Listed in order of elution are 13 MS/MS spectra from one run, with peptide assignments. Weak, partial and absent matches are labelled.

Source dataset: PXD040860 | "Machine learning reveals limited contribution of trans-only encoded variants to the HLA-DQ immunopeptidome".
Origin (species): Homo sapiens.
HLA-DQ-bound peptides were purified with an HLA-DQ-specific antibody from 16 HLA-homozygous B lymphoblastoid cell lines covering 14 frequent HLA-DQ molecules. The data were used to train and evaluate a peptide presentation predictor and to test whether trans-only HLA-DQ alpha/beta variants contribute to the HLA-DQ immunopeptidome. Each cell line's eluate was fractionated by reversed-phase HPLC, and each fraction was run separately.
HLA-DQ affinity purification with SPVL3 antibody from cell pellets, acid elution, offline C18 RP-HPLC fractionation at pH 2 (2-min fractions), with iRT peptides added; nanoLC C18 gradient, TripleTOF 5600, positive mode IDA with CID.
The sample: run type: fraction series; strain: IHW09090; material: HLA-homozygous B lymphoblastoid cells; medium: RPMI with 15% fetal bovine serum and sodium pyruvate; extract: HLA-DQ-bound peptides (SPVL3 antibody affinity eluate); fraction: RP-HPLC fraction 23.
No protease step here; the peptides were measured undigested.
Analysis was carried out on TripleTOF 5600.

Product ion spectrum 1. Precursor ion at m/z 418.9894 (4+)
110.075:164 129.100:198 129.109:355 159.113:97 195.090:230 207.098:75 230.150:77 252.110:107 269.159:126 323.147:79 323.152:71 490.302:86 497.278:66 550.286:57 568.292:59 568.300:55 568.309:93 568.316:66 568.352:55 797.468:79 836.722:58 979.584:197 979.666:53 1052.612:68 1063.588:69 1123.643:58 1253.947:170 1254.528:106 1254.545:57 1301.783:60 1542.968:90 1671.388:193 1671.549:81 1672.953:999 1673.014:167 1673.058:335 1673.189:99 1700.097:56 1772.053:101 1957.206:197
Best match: GHGAKVAAALTKAVEHL
Confidence: firm
Calculated monoisotopic mass: 1671.9420 Da | Source protein: Hemoglobin subunit alpha (HBA, P01966) | Observed mass: 1671.928 Da
Peaks accounted for:
110.075 164 none
129.100 198 none
129.109 355 none
159.113 97 none
195.090 230 b2
207.098 75 none
230.150 77 none
252.110 107 b3
269.159 126 y2
323.147 79 b4
323.152 71 none
490.302 86 none
497.278 66 y4
550.286 57 none
568.292 59 none
568.300 55 none
568.309 93 y5
568.316 66 none
568.352 55 none
797.468 79 none
836.722 58 none
979.584 197 none
979.666 53 none
1052.612 68 y10
1063.588 69 none
1123.643 58 y11
1253.947 170 none
1254.528 106 none
1254.545 57 none
1301.783 60 none
1542.968 90 none
1671.388 193 none
1671.549 81 none
1672.953 999 precursor
1673.014 167 none
1673.058 335 none
1673.189 99 none
1700.097 56 none
1772.053 101 none
1957.206 197 none

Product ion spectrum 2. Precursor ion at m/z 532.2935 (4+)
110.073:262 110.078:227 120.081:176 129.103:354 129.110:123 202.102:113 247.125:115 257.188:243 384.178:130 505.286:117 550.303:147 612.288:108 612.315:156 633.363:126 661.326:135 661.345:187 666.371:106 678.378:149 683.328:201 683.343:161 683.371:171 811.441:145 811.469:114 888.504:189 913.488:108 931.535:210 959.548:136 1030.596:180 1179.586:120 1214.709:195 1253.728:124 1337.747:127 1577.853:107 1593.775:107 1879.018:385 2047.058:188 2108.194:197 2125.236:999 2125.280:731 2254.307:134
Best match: [Gln->pyro-Glu]-QVKGHGAKVAAALTKAVEHLD
Confidence: firm
Calculated monoisotopic mass: 2125.1644 Da | Source protein: Hemoglobin subunit alpha (HBA, P01966) | Observed mass: 2125.145 Da
Peaks accounted for:
110.073 262 immonium H
110.078 227 none
120.081 176 none
129.103 354 none
129.110 123 none
202.102 113 none
247.125 115 y2
257.188 243 none
384.178 130 none
505.286 117 none
550.303 147 none
612.288 108 y5
612.315 156 none
633.363 126 none
661.326 135 none
661.345 187 b7
666.371 106 none
678.378 149 none
683.328 201 none
683.343 161 y6
683.371 171 none
811.441 145 y7
811.469 114 none
888.504 189 b9
913.488 108 none
931.535 210 b19-H2O++
959.548 136 b10
1030.596 180 b11
1179.586 120 none
1214.709 195 b13
1253.728 124 none
1337.747 127 y13
1577.853 107 none
1593.775 107 none
1879.018 385 none
2047.058 188 none
2108.194 197 none
2125.236 999 none
2125.280 731 none
2254.307 134 none

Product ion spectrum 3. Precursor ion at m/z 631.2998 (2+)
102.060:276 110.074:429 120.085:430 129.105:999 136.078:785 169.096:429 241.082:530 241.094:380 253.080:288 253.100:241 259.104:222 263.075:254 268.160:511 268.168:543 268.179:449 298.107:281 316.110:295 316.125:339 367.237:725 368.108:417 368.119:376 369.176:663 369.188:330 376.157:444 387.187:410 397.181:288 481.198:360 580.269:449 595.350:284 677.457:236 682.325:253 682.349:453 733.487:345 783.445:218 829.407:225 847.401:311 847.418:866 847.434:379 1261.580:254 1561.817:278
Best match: EEGVPAVVIDM[Oxidation]S
Confidence: good
Calculated monoisotopic mass: 1260.5908 Da | Source protein: Plastin-2 (LCP1, P13796) | Observed mass: 1260.585 Da
Peaks accounted for:
102.060 276 none
110.074 429 none
120.085 430 none
129.105 999 none
136.078 785 none
169.096 429 none
241.082 530 b2-H2O
241.094 380 none
253.080 288 none
253.100 241 none
259.104 222 none
263.075 254 none
268.160 511 none
268.168 543 none
268.179 449 none
298.107 281 b3-H2O
316.110 295 b3
316.125 339 none
367.237 725 none
368.108 417 y3
368.119 376 none
369.176 663 none
369.188 330 none
376.157 444 none
387.187 410 none
397.181 288 none
481.198 360 y4
580.269 449 y5
595.350 284 none
677.457 236 none
682.325 253 none
682.349 453 b7
733.487 345 none
783.445 218 none
829.407 225 y8-H2O
847.401 311 none
847.418 866 y8
847.434 379 none
1261.580 254 none
1561.817 278 none

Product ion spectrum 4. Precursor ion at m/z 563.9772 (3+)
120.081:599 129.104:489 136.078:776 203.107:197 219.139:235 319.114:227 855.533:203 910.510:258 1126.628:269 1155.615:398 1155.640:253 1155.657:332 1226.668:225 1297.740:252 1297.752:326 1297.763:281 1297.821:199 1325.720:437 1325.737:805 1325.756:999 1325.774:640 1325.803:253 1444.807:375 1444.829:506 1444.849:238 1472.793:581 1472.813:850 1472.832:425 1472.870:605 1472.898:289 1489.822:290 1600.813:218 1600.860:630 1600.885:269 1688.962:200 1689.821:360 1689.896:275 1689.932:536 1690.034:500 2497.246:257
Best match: ALSRIAGLCNRAVFQA
Confidence: tentative
Observed mass: 1688.910 Da
Peaks accounted for:
120.081 599 immonium F
129.104 489 none
136.078 776 none
203.107 197 none
219.139 235 none
319.114 227 none
855.533 203 none
910.510 258 none
1126.628 269 none
1155.615 398 none
1155.640 253 b11
1155.657 332 none
1226.668 225 b12
1297.740 252 none
1297.752 326 a13
1297.763 281 none
1297.821 199 none
1325.720 437 none
1325.737 805 none
1325.756 999 b13
1325.774 640 none
1325.803 253 none
1444.807 375 none
1444.829 506 none
1444.849 238 none
1472.793 581 none
1472.813 850 b14
1472.832 425 none
1472.870 605 none
1472.898 289 none
1489.822 290 none
1600.813 218 none
1600.860 630 none
1600.885 269 b15
1688.962 200 none
1689.821 360 none
1689.896 275 none
1689.932 536 none
1690.034 500 none
2497.246 257 none

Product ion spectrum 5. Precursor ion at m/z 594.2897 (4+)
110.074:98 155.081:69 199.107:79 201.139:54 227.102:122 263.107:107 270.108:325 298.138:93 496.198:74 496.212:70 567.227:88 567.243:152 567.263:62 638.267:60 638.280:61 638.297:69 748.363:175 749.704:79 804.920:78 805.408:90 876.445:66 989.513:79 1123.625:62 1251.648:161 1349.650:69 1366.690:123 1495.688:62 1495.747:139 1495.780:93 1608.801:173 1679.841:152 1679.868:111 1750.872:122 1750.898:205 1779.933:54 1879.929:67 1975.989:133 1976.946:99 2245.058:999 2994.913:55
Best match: GAPGDPEAALEDNLARIRENHE
Confidence: good
Calculated monoisotopic mass: 2373.1309 Da | Source protein: Mannosyl-oligosaccharide 1,2-alpha-mannosidase IA (MAN1A1, P33908) | Observed mass: 2373.130 Da
Peaks accounted for:
110.074 98 immonium H
155.081 69 none
199.107 79 none
201.139 54 none
227.102 122 none
263.107 107 none
270.108 325 int PGD
298.138 93 int PEA
496.198 74 none
496.212 70 none
567.227 88 none
567.243 152 int PGDPEA
567.263 62 none
638.267 60 none
638.280 61 none
638.297 69 none
748.363 175 y12++
749.704 79 none
804.920 78 y13++
805.408 90 none
876.445 66 none
989.513 79 none
1123.625 62 none
1251.648 161 y10
1349.650 69 y11-NH3
1366.690 123 y11
1495.688 62 none
1495.747 139 y12
1495.780 93 none
1608.801 173 y13
1679.841 152 y14
1679.868 111 none
1750.872 122 y15
1750.898 205 none
1779.933 54 none
1879.929 67 y16
1975.989 133 b19
1976.946 99 y17
2245.058 999 none
2994.913 55 none

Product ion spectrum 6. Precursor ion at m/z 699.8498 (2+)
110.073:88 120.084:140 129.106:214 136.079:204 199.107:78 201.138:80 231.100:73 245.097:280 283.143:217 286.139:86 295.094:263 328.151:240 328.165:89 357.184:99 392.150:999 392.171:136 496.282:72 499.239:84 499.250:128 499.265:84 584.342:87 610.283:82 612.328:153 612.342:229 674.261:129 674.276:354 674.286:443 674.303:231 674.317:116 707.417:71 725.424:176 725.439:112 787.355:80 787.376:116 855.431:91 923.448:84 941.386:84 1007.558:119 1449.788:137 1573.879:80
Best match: IGLDAAALPGQPM[Oxidation]E
Confidence: good
Calculated monoisotopic mass: 1397.6861 Da | Source protein: Amino acid transporter heavy chain SLC3A2 (SLC3A2, P08195) | Observed mass: 1397.685 Da
Peaks accounted for:
110.073 88 none
120.084 140 none
129.106 214 none
136.079 204 none
199.107 78 none
201.138 80 none
231.100 73 y2-CH4SO
245.097 280 none
283.143 217 int PGQ
286.139 86 int GLD
295.094 263 y2
328.151 240 y3-CH4SO
328.165 89 none
357.184 99 none
392.150 999 y3
392.171 136 none
496.282 72 none
499.239 84 none
499.250 128 none
499.265 84 none
584.342 87 a7
610.283 82 y6-CH4SO
612.328 153 none
612.342 229 b7
674.261 129 none
674.276 354 none
674.286 443 y6
674.303 231 none
674.317 116 none
707.417 71 b8-H2O
725.424 176 b8
725.439 112 none
787.355 80 none
787.376 116 y7
855.431 91 none
923.448 84 none
941.386 84 none
1007.558 119 b11
1449.788 137 none
1573.879 80 none

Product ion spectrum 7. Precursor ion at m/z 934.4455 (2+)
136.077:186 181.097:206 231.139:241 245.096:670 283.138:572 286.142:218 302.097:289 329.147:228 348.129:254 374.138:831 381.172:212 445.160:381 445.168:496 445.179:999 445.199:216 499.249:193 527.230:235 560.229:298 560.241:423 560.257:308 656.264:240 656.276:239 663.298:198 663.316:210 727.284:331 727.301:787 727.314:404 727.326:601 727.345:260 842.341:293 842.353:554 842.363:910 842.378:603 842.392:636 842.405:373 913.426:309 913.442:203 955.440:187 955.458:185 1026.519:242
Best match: GDEIGLDAAALPGQPM[Oxidation]EAP
Confidence: good
Calculated monoisotopic mass: 1866.8669 Da | Source protein: Amino acid transporter heavy chain SLC3A2 (SLC3A2, P08195) | Observed mass: 1866.876 Da
Peaks accounted for:
136.077 186 none
181.097 206 none
231.139 241 none
245.096 670 none
283.138 572 none
286.142 218 int GLD
302.097 289 b3
329.147 228 int DAAA
348.129 254 none
374.138 831 int PM[Oxidation]E
381.172 212 none
445.160 381 none
445.168 496 none
445.179 999 y4-H2O
445.199 216 none
499.249 193 none
527.230 235 int PGQPM[Oxidation]
560.229 298 none
560.241 423 y5
560.257 308 none
656.264 240 none
656.276 239 int PGQPM[Oxidation]E
663.298 198 none
663.316 210 none
727.284 331 none
727.301 787 none
727.314 404 y7-H2O
727.326 601 none
727.345 260 none
842.341 293 none
842.353 554 none
842.363 910 none
842.378 603 y8
842.392 636 b9
842.405 373 none
913.426 309 b10
913.442 203 none
955.440 187 none
955.458 185 y9
1026.519 242 b11

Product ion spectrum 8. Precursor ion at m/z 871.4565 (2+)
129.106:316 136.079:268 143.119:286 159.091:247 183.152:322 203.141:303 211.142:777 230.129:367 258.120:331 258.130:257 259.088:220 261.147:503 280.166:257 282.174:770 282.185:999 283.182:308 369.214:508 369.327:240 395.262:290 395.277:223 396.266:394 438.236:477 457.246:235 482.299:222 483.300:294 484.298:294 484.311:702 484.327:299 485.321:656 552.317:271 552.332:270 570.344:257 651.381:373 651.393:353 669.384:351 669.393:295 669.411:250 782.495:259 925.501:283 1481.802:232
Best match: AVAWEAGKPLSIEEIE
Confidence: tentative
Observed mass: 1740.898 Da
Peaks accounted for:
129.106 316 none
136.079 268 none
143.119 286 a2
159.091 247 immonium W
183.152 322 none
203.141 303 none
211.142 777 none
230.129 367 none
258.120 331 none
258.130 257 none
259.088 220 none
261.147 503 y2
280.166 257 none
282.174 770 none
282.185 999 none
283.182 308 none
369.214 508 none
369.327 240 none
395.262 290 none
395.277 223 none
396.266 394 none
438.236 477 none
457.246 235 none
482.299 222 none
483.300 294 none
484.298 294 none
484.311 702 none
484.327 299 none
485.321 656 none
552.317 271 none
552.332 270 none
570.344 257 none
651.381 373 none
651.393 353 none
669.384 351 none
669.393 295 none
669.411 250 none
782.495 259 none
925.501 283 none
1481.802 232 none

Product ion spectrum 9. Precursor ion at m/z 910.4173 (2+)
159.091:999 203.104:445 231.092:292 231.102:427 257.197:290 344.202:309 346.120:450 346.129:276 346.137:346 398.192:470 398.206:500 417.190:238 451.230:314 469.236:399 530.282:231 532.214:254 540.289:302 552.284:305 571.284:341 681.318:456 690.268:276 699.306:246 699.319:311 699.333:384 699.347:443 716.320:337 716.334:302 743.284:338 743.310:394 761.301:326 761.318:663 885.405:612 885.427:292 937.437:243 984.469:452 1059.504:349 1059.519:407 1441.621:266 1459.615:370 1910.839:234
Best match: TEDWSAAPTAQATEWVG
Confidence: good
Calculated monoisotopic mass: 1818.8061 Da | Observed mass: 1818.820 Da
Peaks accounted for:
159.091 999 immonium W
203.104 445 a2
231.092 292 none
231.102 427 b2
257.197 290 none
344.202 309 none
346.120 450 b3
346.129 276 none
346.137 346 none
398.192 470 none
398.206 500 none
417.190 238 none
451.230 314 none
469.236 399 int PTAQA
530.282 231 none
532.214 254 b4
540.289 302 none
552.284 305 none
571.284 341 none
681.318 456 none
690.268 276 b6
699.306 246 none
699.319 311 none
699.333 384 none
699.347 443 none
716.320 337 none
716.334 302 none
743.284 338 none
743.310 394 b7-H2O
761.301 326 none
761.318 663 b7
885.405 612 none
885.427 292 none
937.437 243 none
984.469 452 none
1059.504 349 y10
1059.519 407 none
1441.621 266 b14-H2O
1459.615 370 b14
1910.839 234 none

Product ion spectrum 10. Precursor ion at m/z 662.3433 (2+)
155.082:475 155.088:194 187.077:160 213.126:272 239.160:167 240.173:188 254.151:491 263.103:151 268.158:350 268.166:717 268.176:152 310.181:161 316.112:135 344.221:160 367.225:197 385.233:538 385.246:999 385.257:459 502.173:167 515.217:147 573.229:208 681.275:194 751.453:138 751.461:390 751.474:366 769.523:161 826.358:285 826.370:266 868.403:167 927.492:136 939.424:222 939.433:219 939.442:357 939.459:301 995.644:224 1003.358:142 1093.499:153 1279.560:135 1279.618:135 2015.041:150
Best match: GEEADAPGVIPGIV
Confidence: good
Calculated monoisotopic mass: 1322.6718 Da | Source protein: CD99 antigen (CD99, P14209) | Observed mass: 1322.672 Da
Peaks accounted for:
155.082 475 none
155.088 194 none
187.077 160 none
213.126 272 none
239.160 167 none
240.173 188 none
254.151 491 int PGV
263.103 151 none
268.158 350 none
268.166 717 int IPG
268.176 152 none
310.181 161 none
316.112 135 b3
344.221 160 none
367.225 197 none
385.233 538 none
385.246 999 y4
385.257 459 none
502.173 167 b5
515.217 147 none
573.229 208 none
681.275 194 none
751.453 138 none
751.461 390 none
751.474 366 y8
769.523 161 none
826.358 285 b9
826.370 266 none
868.403 167 none
927.492 136 none
939.424 222 none
939.433 219 none
939.442 357 b10
939.459 301 none
995.644 224 none
1003.358 142 none
1093.499 153 b12
1279.560 135 none
1279.618 135 none
2015.041 150 none

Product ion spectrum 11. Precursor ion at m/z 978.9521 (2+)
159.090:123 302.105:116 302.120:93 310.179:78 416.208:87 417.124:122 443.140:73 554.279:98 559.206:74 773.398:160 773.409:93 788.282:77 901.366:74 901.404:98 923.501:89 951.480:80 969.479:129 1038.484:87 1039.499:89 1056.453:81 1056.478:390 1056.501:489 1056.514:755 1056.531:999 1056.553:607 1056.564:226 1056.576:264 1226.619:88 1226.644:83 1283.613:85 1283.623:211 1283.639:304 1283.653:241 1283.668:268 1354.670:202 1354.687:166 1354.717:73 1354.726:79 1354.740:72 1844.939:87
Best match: DGEDWAGGLPWGGRSPGGVS
Confidence: good
Calculated monoisotopic mass: 1955.8762 Da | Source protein: Interleukin-21 receptor (IL21R, Q9HBE5) | Observed mass: 1955.890 Da
Peaks accounted for:
159.090 123 immonium W
302.105 116 none
302.120 93 none
310.179 78 none
416.208 87 y5
417.124 122 b4
443.140 73 none
554.279 98 int PWGGR
559.206 74 none
773.398 160 y9
773.409 93 none
788.282 77 b8
901.366 74 b9
901.404 98 none
923.501 89 none
951.480 80 none
969.479 129 none
1038.484 87 none
1039.499 89 y11-NH3
1056.453 81 none
1056.478 390 none
1056.501 489 none
1056.514 755 y11
1056.531 999 none
1056.553 607 none
1056.564 226 none
1056.576 264 none
1226.619 88 y13
1226.644 83 none
1283.613 85 none
1283.623 211 none
1283.639 304 none
1283.653 241 y14
1283.668 268 none
1354.670 202 none
1354.687 166 y15
1354.717 73 none
1354.726 79 none
1354.740 72 none
1844.939 87 none

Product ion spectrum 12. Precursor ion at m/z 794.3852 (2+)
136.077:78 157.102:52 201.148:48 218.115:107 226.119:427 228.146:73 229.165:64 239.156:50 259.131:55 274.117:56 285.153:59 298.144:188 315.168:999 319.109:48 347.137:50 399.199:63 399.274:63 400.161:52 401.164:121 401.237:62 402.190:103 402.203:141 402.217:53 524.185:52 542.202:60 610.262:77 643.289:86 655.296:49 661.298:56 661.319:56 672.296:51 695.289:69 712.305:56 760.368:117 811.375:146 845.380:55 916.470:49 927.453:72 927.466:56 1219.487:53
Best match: GNSWNLGVVQMSPQA
Confidence: good
Calculated monoisotopic mass: 1586.7511 Da | Source protein: Cation-independent mannose-6-phosphate receptor (IGF2R, P11717) | Observed mass: 1586.756 Da
Peaks accounted for:
136.077 78 none
157.102 52 none
201.148 48 none
218.115 107 y2
226.119 427 int PQ
228.146 73 none
229.165 64 none
239.156 50 none
259.131 55 none
274.117 56 none
285.153 59 none
298.144 188 y3-NH3
315.168 999 y3
319.109 48 none
347.137 50 none
399.199 63 none
399.274 63 none
400.161 52 none
401.164 121 none
401.237 62 none
402.190 103 none
402.203 141 y4
402.217 53 none
524.185 52 none
542.202 60 b5-NH3
610.262 77 none
643.289 86 y6-H2O
655.296 49 b6-NH3
661.298 56 y6
661.319 56 none
672.296 51 none
695.289 69 none
712.305 56 b7-NH3
760.368 117 y7
811.375 146 b8-NH3
845.380 55 none
916.470 49 y9
927.453 72 none
927.466 56 b9
1219.487 53 none

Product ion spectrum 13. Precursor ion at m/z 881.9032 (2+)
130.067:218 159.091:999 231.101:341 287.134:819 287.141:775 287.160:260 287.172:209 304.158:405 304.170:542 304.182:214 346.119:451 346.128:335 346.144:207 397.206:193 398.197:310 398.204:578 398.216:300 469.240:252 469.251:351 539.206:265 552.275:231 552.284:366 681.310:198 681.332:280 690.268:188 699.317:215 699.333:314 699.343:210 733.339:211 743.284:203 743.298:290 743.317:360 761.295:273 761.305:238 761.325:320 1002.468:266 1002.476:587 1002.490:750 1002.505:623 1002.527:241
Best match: TEDWSAAPTAQATEWV
Confidence: good
Calculated monoisotopic mass: 1761.7846 Da | Observed mass: 1761.792 Da
Peaks accounted for:
130.067 218 none
159.091 999 immonium W
231.101 341 b2
287.134 819 none
287.141 775 none
287.160 260 none
287.172 209 none
304.158 405 none
304.170 542 y2
304.182 214 none
346.119 451 none
346.128 335 b3
346.144 207 none
397.206 193 none
398.197 310 none
398.204 578 int PTAQ
398.216 300 none
469.240 252 int PTAQA
469.251 351 none
539.206 265 none
552.275 231 none
552.284 366 none
681.310 198 none
681.332 280 none
690.268 188 b6
699.317 215 none
699.333 314 none
699.343 210 none
733.339 211 y6
743.284 203 none
743.298 290 b7-H2O
743.317 360 none
761.295 273 none
761.305 238 b7
761.325 320 none
1002.468 266 none
1002.476 587 none
1002.490 750 y9
1002.505 623 none
1002.527 241 none